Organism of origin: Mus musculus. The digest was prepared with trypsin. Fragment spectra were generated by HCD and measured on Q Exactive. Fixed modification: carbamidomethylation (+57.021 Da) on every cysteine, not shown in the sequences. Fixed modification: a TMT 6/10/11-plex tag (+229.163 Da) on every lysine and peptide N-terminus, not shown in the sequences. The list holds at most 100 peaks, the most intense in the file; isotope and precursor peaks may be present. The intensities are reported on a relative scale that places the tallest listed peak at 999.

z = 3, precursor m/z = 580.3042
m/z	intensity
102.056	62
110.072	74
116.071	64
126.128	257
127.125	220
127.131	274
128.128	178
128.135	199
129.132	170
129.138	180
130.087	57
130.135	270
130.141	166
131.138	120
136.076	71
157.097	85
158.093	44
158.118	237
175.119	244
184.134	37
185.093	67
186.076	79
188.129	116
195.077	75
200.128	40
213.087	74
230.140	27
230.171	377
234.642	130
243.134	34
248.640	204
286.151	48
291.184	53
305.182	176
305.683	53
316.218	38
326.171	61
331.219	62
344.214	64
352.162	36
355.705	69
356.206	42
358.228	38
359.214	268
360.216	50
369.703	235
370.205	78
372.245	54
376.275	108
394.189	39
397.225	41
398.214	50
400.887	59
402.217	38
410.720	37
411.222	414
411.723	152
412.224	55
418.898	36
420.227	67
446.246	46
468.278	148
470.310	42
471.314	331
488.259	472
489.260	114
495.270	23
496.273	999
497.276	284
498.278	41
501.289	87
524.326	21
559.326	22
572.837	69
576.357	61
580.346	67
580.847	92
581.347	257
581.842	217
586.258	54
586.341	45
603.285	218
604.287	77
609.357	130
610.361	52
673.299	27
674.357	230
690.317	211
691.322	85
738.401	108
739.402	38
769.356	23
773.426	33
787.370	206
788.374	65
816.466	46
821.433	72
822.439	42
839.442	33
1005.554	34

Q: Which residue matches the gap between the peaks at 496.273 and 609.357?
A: That is a gap of 113.084, so it matches leucine or isoleucine (L/I) (residue mass 113.084).

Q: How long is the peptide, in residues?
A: Residue count: 13.

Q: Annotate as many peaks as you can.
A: 175.119 -> y1 +R; 488.259 -> y4 +GQQ; 603.285 -> y5 +N[+0.9840]; 690.317 -> y6 +S; 787.370 -> y7 +P; 394.189 -> y7^2; 359.214 -> b1 +E; 496.273 -> b2 +H; 248.640 -> b2^2; 609.357 -> b3 +L; 305.182 -> b3^2; 738.401 -> b4 +E; 369.703 -> b4^2; 839.442 -> b5 +T; 420.227 -> b5^2; 158.093 -> y1-NH3; 286.151 -> y2-NH3; 586.258 -> y5-NH3; 769.356 -> y7-H2O; 821.433 -> b5-H2O; 411.222 -> b5-H2O^2; 331.219 -> a1; 468.278 -> a2; 157.097 -> internal PS-CO; 185.093 -> internal PS; 243.134 -> internal LE; 102.056 -> immonium E; 110.072 -> immonium H; 230.171 -> whole tag; 126.128 -> reporter; 127.125 -> reporter; 127.131 -> reporter; 128.128 -> reporter; 128.135 -> reporter; 129.132 -> reporter; 129.138 -> reporter; 130.135 -> reporter; 130.141 -> reporter; 131.138 -> reporter; 305.683 -> b3^2 iso1; 360.216 -> b1 iso1; 370.205 -> b4^2 iso1; 411.723 -> b5-H2O^2 iso1; 412.224 -> b5-H2O^2 iso2; 489.260 -> y4 iso1; 497.276 -> b2 iso1; 498.278 -> b2 iso2; 604.287 -> y5 iso1; 610.361 -> b3 iso1; 691.322 -> y6 iso1; 739.402 -> b4 iso1; 788.374 -> y7 iso1; 822.439 -> b5-H2O iso1

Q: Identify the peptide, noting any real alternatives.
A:
1. EHLETLPSN[+0.9840]GQQR [99%]

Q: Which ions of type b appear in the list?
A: b1, b2, b3, b4 and b5.

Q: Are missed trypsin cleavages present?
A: The peptide contains none.

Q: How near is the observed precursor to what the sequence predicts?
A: The error is +3.4 ppm, given a calculated m/z of 580.3022.